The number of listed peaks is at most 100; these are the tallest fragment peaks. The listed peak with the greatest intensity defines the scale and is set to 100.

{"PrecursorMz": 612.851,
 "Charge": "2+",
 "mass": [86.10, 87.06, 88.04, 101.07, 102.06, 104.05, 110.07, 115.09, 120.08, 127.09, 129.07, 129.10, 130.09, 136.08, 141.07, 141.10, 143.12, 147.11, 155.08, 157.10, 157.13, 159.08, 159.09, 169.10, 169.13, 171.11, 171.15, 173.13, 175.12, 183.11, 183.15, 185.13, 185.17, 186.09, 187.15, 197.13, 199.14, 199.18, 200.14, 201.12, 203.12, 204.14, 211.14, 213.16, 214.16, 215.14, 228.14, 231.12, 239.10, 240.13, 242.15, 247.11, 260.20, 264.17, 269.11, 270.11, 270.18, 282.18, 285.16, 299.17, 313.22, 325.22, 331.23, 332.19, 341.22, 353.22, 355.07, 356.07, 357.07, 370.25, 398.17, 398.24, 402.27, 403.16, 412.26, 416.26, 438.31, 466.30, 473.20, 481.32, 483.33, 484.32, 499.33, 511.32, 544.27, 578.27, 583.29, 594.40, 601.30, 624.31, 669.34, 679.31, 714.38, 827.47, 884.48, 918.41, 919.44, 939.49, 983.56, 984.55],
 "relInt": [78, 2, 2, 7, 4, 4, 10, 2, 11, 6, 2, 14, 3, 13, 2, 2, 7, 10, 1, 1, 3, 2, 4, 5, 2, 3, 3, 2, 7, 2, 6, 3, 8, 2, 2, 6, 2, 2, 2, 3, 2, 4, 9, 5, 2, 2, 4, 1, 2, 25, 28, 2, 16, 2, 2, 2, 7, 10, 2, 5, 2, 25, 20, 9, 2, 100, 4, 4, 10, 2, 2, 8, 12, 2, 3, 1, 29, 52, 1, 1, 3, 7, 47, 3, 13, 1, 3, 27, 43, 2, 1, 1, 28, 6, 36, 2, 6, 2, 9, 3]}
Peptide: GAIVGIIGPN[+0.9840]GAGK
Estimated confidence: firm
Calculated mass: 1223.6874 Da; Explained intensity: 35%; Order not shown by the fragments: G1-A2, P9-N10, G11-A12
Matched peaks:
imm L/I 86.10
a(2) 101.07
b(2) 129.07
y(1)-H2O 129.10
y(1)-NH3 130.09
y(1) 147.11
int GAG 186.09
y(2) 204.14
a(3) 214.16
b(3) 242.15
int GPN[+0.9840] 270.11
a(4) 313.22
y(4) 332.19
b(4) 341.22
a(5) 370.25
int PN[+0.9840]GAG 398.17
b(5) 398.24
a(6) 483.33
b(6) 511.32
y(6) 544.27
y(7) 601.30
y(8) 714.38
y(9) 827.47
y(10) 884.48
y(11) 983.56

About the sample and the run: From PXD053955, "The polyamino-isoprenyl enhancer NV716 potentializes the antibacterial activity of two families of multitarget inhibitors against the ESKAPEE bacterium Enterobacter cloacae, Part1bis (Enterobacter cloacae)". The sample was taken from Enterobacter cloacae. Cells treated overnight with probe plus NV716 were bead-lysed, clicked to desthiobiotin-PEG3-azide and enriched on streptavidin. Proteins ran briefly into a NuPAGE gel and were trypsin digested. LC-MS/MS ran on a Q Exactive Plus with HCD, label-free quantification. Experimental condition: strain: ATCC 23355; material: cell lysate; extract: streptavidin enrichment of click-labelled proteins. The enzyme used for digestion was trypsin. MS used: Q Exactive Plus. Fragment peaks have been charge-reduced to 1+ wherever their charge could be determined.